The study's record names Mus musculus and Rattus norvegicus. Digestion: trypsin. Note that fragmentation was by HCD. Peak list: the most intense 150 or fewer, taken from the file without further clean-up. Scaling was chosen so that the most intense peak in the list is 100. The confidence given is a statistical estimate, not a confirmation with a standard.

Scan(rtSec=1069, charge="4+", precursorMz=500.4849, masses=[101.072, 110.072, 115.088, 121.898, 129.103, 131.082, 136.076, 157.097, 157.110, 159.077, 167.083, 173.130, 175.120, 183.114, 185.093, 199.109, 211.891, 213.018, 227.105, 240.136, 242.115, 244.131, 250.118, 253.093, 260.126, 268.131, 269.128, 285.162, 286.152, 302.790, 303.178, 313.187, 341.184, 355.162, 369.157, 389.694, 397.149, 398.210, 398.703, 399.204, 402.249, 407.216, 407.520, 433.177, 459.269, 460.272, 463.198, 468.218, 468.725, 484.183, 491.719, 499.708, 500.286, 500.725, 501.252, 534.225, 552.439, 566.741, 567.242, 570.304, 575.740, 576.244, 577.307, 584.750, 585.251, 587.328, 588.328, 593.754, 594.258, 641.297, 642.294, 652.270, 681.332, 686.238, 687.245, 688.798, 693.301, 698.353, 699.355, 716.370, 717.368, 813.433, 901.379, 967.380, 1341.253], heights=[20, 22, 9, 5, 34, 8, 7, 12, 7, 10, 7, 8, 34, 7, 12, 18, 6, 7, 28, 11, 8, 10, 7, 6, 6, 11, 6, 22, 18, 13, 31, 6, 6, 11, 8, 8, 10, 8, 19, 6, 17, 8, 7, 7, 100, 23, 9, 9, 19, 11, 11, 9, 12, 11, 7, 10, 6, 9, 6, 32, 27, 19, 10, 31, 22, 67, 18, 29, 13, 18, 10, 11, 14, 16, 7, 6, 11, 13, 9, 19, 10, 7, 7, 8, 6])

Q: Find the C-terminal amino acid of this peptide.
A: Arginine (R)

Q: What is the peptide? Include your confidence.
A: GSDHSSDKSPSTPEQGVQR
Assignment confidence: near certain, 99%
Not ruled out: n/a

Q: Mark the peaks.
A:
m/z 175.120: y1
m/z 303.178: y2
m/z 402.249: y3
m/z 459.269: y4
m/z 587.328: y5
m/z 716.370: y6
m/z 813.433: y7
m/z 407.216: y7^2
m/z 397.149: b4
m/z 484.183: b5
m/z 686.238: b7
m/z 901.379: b9
m/z 593.754: b12^2
m/z 157.110: y1-H2O
m/z 286.152: y2-NH3
m/z 570.304: y5-NH3
m/z 698.353: y6-H2O
m/z 398.210: y7-H2O^2
m/z 398.703: y7-NH3^2
m/z 534.225: b11-H2O^2
m/z 584.750: b12-H2O^2
m/z 129.103: int(GV-CO)
m/z 157.097: int(GV)
m/z 167.083: int(SP-H2O)
m/z 185.093: int(SP)
m/z 199.109: int(TP)
m/z 227.105: int(PE)
m/z 244.131: int(DK)
m/z 253.093: int(DH)
m/z 313.187: int(KSP)
m/z 355.162: int(PEQ)
m/z 101.072: immonium Q
m/z 110.072: immonium H
m/z 399.204: y7-NH3^2+i
m/z 460.272: y4+i
m/z 585.251: b12-H2O^2+i
m/z 588.328: y5+i
m/z 594.258: b12^2+i
m/z 687.245: b7+i
m/z 699.355: y6-H2O+i
m/z 717.368: y6+i